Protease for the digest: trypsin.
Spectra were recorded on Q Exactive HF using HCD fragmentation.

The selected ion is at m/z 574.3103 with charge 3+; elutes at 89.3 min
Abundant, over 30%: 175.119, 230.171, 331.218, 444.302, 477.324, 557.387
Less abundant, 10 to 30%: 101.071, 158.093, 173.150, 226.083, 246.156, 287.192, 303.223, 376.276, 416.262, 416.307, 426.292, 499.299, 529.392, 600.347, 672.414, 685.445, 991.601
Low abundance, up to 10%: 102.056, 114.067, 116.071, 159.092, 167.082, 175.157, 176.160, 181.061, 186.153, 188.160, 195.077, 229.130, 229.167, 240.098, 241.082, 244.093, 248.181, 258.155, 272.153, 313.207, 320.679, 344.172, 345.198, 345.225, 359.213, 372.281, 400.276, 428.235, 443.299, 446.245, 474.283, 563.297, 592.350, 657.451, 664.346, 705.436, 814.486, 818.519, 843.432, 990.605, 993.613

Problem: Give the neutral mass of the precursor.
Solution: A neutral mass of 1719.909 Da follows from (m/z − 1.00728) × 3.

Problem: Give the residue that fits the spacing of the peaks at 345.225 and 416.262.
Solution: gap=71.037; residue=alanine (A); residue mass=71.037

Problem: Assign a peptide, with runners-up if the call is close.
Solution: [TMT6plex]-TLLQENETM[Oxidation]AVAR
Match confidence: very strong

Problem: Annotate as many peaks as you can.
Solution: y1 175.119, y2 246.156, y3 345.225, y4 416.262, y5 563.297, y6 664.346, b1 331.218, b2 444.302, b3 557.387, b4 685.445, b5 814.486, y1-17 158.093, y2-17 229.130, y5-64 499.299, y6-64 600.347, y8-64 843.432, b2-18 426.292, a1 303.223, a2 416.307, a3 529.392, a4 657.451, internal EN-18 226.083, internal EN 244.093, Imm-Q 101.071, Imm-E 102.056, cleaved tag 230.171

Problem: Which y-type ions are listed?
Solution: y1, y2, y3, y4, y5 and y6.

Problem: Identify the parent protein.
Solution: Large ribosomal subunit protein uL22c (rpl22, Q4G360), residues 4 to 16.

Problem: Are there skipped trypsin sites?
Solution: Zero missed sites.

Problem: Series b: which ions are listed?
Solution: b1, b2, b3, b4 and b5.